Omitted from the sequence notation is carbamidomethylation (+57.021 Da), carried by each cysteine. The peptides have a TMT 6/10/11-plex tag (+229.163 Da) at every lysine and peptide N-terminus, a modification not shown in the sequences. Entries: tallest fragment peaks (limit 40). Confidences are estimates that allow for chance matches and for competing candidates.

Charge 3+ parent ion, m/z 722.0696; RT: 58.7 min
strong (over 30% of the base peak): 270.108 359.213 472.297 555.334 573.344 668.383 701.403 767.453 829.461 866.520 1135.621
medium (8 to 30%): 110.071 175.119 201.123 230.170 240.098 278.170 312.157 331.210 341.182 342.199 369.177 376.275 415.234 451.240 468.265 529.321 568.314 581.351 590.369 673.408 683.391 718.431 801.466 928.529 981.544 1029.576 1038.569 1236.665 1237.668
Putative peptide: ELTQQVTPGDVVSIHGVR - 99%
PTMs: only the fixed ones
Elemental formula: C91[13C]4H159N26[15N]O30
Monoisotopic mass: 2163.1851 Da
Error: +0.9 ppm
Bond coverage: 16 of 17
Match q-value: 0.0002
Measured neutral mass: 2163.187 Da
Order not shown by the fragments: G16-V17
Peak identities: y1 at 175.119, y3 at 331.210, y4 at 468.265, y5 at 581.351, y6 at 668.383, y7 at 767.453, y8 at 866.520, y9 at 981.544, y10 at 1038.569, y11 at 1135.621, y11^2 at 568.314, y12 at 1236.665, b1 at 359.213, b2 at 472.297, b3 at 573.344, b4 at 701.403, b5 at 829.461, b6 at 928.529, b7 at 1029.576, y4-17 at 451.240, b3-18 at 555.334, b4-18 at 683.391, a4 at 673.408, a5 at 801.466, internal VT at 201.123, internal PGD at 270.108, internal PGDV at 369.177, imm H at 110.071, whole tag at 230.170, y12 isotope at 1237.668

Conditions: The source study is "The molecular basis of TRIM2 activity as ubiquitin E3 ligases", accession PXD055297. Species listed for the study: Homo sapiens and Mus musculus. Sample conditions: method: TMT isobaric labelling, high pH reversed-phase fractionation, nanoLC-MS/MS DDA; fraction: fraction 10. Enzyme used for proteolysis: trypsin. Fragmentation | HCD.